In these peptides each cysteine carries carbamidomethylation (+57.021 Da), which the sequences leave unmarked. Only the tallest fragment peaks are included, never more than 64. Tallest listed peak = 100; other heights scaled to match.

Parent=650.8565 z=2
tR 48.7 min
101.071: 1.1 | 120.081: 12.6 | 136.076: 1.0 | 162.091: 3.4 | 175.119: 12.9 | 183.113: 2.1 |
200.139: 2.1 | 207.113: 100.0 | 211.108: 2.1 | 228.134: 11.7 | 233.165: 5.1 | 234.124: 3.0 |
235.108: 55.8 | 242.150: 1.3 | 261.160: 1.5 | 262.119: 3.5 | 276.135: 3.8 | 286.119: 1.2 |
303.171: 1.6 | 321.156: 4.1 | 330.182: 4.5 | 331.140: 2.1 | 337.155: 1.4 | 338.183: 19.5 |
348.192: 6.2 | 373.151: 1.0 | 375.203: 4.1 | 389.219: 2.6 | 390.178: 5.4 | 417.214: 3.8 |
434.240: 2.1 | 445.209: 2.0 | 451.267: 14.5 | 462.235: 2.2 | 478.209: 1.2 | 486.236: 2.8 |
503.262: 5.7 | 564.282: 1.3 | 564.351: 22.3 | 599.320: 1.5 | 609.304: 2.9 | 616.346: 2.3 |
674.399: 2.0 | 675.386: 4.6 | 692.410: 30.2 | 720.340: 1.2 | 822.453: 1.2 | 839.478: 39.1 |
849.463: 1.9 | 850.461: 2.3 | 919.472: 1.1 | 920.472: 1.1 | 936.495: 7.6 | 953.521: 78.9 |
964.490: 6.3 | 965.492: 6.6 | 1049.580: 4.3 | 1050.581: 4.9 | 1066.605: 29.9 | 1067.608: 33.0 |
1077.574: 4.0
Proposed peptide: SFINFQLIYR
Confidence: almost certain
Chemical formula: C63H93N15O15
Calculated mass: 1299.6976 Da
Mass error: +0.7 ppm
Share of listed intensity explained: 91%
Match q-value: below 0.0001
Residues whose order the peaks leave open: S1-F2
Matched peaks: a2 = 207.113, y7 = 953.521, b2 = 235.108, y6 = 839.478, y8+i = 1067.608, y5 = 692.410, y8 = 1066.605, y4 = 564.351, y2 = 338.183, y3 = 451.267, y1 = 175.119, imm F = 120.081, int IN = 228.134, y7-NH3 = 936.495, b3 = 348.192, int INFQ = 503.262, int NFQ = 390.178, int FI-CO = 233.165, y8-NH3+i = 1050.581, y5-NH3 = 675.386, b3-H2O = 330.182, y8-NH3 = 1049.580, y2-NH3 = 321.156, int FIN = 375.203, int FQ = 276.135, int NF = 262.119, int NF-CO = 234.124, b5 = 609.304, int FQL = 389.219, b4 = 462.235, int IN-CO = 200.139, y3-NH3 = 434.240, b4-NH3 = 445.209, int FI = 261.160, int QL = 242.150, y6-NH3 = 822.453, b6-NH3 = 720.340, imm Q = 101.071, imm Y = 136.076

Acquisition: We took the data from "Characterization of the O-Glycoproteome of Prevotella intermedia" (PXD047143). Source organism: Prevotella intermedia ATCC 25611 = DSM 20706. The sample: strain: ATCC 25611. Proteolysis: trypsin. MS/MS acquired on Orbitrap Fusion Lumos.